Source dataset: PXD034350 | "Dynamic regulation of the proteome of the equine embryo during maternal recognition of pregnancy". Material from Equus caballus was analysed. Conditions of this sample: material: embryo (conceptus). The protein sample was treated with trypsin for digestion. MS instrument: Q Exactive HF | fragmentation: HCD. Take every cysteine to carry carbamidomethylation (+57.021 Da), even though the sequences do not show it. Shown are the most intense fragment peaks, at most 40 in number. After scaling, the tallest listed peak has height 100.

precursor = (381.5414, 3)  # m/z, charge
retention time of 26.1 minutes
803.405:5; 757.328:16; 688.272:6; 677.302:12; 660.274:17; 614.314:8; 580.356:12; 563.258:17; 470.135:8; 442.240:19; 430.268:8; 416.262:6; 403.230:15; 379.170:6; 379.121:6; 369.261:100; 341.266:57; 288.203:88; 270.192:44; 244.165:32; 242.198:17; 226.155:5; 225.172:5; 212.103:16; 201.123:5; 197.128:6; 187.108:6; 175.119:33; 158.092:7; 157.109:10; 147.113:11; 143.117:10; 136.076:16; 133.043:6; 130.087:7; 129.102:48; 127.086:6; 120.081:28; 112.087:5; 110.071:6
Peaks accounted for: Imm-R-NH3 112.087 | b2-NH3^2+ 127.086 | Imm-C(cam) 133.043 | y1-H2O 157.109 | y1-NH3 158.092 | y1 175.119 | internal VP 197.128 | internal PN 212.103 | a2 242.198 | b2 270.192 | y2 288.203 | a3 341.266 | b3 369.261 | y6-NH3^2+ 379.170 | y3 403.230 | y4 563.258 | b5 580.356 | y5-NH3 660.274 | y5 677.302 | y6-NH3 757.328
Likeliest peptide: RLVPNCDIR
Confidence in the match: firm
Mods: only the fixed ones | Error: -0.2 ppm | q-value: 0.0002 | Source protein: Hexokinase-2 (HK2, A2PYL6) | Species: Equus caballus